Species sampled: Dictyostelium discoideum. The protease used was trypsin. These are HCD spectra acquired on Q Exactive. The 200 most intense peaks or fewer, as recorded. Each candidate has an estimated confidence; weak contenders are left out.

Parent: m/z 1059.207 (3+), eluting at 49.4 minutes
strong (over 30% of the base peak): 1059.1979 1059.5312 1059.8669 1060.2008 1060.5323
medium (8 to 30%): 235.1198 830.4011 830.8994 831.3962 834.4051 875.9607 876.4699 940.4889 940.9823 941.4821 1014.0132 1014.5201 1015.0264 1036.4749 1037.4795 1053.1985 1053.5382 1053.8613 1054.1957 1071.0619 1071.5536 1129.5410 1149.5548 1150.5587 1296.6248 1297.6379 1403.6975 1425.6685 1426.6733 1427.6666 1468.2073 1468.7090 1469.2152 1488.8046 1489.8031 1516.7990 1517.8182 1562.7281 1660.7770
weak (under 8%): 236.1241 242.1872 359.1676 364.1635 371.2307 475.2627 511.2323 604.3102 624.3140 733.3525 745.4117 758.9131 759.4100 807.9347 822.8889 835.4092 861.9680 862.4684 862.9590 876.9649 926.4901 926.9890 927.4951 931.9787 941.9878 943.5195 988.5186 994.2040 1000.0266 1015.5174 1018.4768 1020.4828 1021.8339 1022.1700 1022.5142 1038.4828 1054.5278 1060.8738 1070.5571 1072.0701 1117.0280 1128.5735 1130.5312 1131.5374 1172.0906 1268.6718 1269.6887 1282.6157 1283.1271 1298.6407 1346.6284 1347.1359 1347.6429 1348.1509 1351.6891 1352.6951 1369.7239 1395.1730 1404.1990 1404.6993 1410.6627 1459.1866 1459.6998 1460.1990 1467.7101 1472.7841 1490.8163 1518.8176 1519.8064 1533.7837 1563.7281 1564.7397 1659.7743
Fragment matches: 235.1198 PH internal | 236.1241 PH internal iso1 | 242.1872 b2 | 359.1676 y3-NH3 | 364.1635 PHE internal | 371.2307 b3 | 475.2627 y4 | 511.2323 FPHE internal | 604.3102 y5 | 624.3140 PHEFL internal | 733.3525 y6 | 758.9131 b13²⁺ | 759.4100 b13²⁺ iso1 | 830.4011 y13²⁺ | 830.8994 y13²⁺ iso1 | 831.3962 y13²⁺ iso2 | 834.4051 y7 | 835.4092 y7 iso1 | 875.9607 b15²⁺ | 876.4699 b15²⁺ iso1 | 876.9649 b15²⁺ iso2 | 926.4901 b8-NH3 | 927.4951 b8-NH3 iso1 | 931.9787 b16-NH3²⁺ | 940.4889 b16²⁺ | 940.9823 b16²⁺ iso1 | 941.4821 b16²⁺ iso2 | 941.9878 b16²⁺ iso3 | 943.5195 b8 | 1014.0132 b17²⁺ | 1014.5201 b17²⁺ iso1 | 1015.0264 b17²⁺ iso2 | 1018.4768 y8-H2O | 1036.4749 y8 | 1037.4795 y8 iso1 | 1038.4828 y8 iso2 | 1053.1985 prec-H2O³⁺ | 1053.5382 prec-H2O³⁺ iso1 | 1059.1979 prec³⁺ | 1059.5312 prec³⁺ iso1 | 1059.8669 prec³⁺ iso2 | 1060.2008 prec³⁺ iso3 | 1070.5571 b18²⁺ | 1117.0280 y18²⁺ | 1149.5548 y9 | 1150.5587 y9 iso1 | 1268.6718 b11 | 1296.6248 y10 | 1297.6379 y10 iso1 | 1298.6407 y10 iso2 | 1346.6284 y22²⁺ | 1347.1359 y22²⁺ iso1 | 1347.6429 y22²⁺ iso2 | 1348.1509 y22²⁺ iso3 | 1352.6951 b12-NH3 | 1369.7239 b12 | 1425.6685 y11 | 1426.6733 y11 iso1 | 1427.6666 y11 iso2 | 1459.1866 y24-NH3²⁺ | 1459.6998 y24-NH3²⁺ iso1 | 1460.1990 y24-NH3²⁺ iso2 | 1467.7101 y24²⁺ | 1468.2073 y24²⁺ iso1 | 1468.7090 y24²⁺ iso2 | 1469.2152 y24²⁺ iso3 | 1488.8046 a13 | 1489.8031 a13 iso1 | 1490.8163 a13 iso2 | 1516.7990 b13 | 1562.7281 y12 | 1563.7281 y12 iso1 | 1564.7397 y12 iso2 | 1659.7743 y13 | 1660.7770 y13 iso1
Proposed peptide: IKELESSRPVETFPHEFLW(+15.99)TEEVNSR (prob. 90%)
Modified residues: oxidation on W19
Molecular formula: C142H215N37O46
Explained intensity: 78%
Protein: PH domain-containing protein DDB_G0275795 (DDB_G0275795, Q1ZXL0)
Protein positions: 568-593
Organism: Dictyostelium discoideum
Observed mass: 3174.599 Da
Order taken from the database: I1-K2, E5-R8, P9-E11, V23-R26